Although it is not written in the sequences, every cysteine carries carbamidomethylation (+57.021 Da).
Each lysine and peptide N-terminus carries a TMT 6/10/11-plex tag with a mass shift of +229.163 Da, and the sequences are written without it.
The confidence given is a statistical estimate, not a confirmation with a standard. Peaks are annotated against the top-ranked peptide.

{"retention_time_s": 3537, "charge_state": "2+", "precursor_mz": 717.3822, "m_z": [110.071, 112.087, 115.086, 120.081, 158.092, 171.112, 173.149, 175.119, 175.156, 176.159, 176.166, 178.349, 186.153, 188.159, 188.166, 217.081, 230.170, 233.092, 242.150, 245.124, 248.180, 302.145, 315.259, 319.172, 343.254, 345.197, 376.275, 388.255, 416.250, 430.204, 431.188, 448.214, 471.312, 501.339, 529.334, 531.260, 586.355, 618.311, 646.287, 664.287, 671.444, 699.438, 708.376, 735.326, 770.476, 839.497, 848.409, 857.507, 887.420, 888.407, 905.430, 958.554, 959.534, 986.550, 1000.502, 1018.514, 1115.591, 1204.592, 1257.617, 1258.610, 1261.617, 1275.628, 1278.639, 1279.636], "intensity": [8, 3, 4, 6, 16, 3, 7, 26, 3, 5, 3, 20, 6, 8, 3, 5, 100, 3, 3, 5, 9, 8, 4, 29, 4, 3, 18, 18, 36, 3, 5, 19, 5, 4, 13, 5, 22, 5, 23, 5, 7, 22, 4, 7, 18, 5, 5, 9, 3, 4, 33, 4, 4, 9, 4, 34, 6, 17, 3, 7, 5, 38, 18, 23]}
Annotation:
  112.087 imm(R-NH3)
  158.092 y1-NH3
  171.112 IG internal
  175.119 y1
  217.081 SE internal
  230.170 tag ion
  242.150 GLA internal
  245.124 y2-NH3
  302.145 y3-NH3
  319.172 y3
  388.255 a1
  416.250 b1
  430.204 y4-H2O
  431.188 y4-NH3
  448.214 y4
  501.339 a2
  529.334 b2
  586.355 b3
  664.287 y6
  671.444 a4
  699.438 b4
  708.376 precursor-H2O 2+
  735.326 y7
  770.476 b5
  839.497 b6-H2O
  848.409 y8
  857.507 b6
  887.420 y9-H2O
  888.407 y9-NH3
  905.430 y9
  958.554 a7
  986.550 b7
  1000.502 y10-H2O
  1018.514 y10
  1115.591 b8
ID: WIGLASEEGSR
Chance of being right: 0.99
Modifications: only the fixed ones
Calculated mass: 1432.7513 Da
Error: -1.0 ppm
Share of listed intensity explained: 65%
Bond coverage: 9 of 10
From protein: C-type mannose receptor 2 (Mrc2, Q64449)
Location: 1183-1193
Taxon: Mus musculus
Precursor neutral mass: 1432.750 Da
Peptide ends: one end was not made by the enzyme
Stretches of unproven order: G9-S10

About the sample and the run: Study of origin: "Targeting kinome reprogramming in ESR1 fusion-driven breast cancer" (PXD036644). Organisms in this study: Homo sapiens and Mus musculus. The study profiles proteome, phosphoproteome and enriched kinome of estrogen receptor-positive breast cancer patient-derived xenograft tumors, including ESR1 fusion-driven models, to find kinase reprogramming that could be targeted. Tumors were compared in multiplexed TMT experiments with deep fractionation and by targeted kinobead assays. Proteins were digested with trypsin. Mass spectrometer LTQ Orbitrap, fragmentation HCD.